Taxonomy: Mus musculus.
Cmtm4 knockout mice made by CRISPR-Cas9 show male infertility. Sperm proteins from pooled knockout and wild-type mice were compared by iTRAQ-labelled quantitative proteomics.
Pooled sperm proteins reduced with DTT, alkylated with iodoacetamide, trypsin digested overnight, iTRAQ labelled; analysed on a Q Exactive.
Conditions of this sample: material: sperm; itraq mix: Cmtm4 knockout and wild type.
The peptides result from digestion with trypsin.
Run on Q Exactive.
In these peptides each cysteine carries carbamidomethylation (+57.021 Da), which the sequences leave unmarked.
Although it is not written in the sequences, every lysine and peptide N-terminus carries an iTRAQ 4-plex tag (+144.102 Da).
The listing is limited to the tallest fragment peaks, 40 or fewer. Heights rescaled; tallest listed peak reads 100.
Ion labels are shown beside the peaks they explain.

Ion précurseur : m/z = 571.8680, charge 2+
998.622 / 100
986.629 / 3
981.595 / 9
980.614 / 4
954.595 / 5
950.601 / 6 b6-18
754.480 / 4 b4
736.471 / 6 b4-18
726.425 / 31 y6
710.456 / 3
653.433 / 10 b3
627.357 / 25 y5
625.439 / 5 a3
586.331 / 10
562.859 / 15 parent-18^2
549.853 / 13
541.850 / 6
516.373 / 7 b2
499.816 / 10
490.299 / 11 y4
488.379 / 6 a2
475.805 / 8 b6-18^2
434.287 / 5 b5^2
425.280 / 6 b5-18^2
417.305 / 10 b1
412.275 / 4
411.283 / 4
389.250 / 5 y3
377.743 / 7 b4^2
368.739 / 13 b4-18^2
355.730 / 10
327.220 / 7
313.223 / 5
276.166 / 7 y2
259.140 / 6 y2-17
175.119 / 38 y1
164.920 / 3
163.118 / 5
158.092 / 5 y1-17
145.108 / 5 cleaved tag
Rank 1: KVHTITR (99%)
PTMs: only the fixed ones | Chemical formula: C45[13C]6H91N15[15N]2O12 | Theoretical neutral mass: 1141.7175 Da | Backbone bonds with an ion: 6 of 6 | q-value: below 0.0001 | Taxon: Mus musculus | Stretches of unproven order: none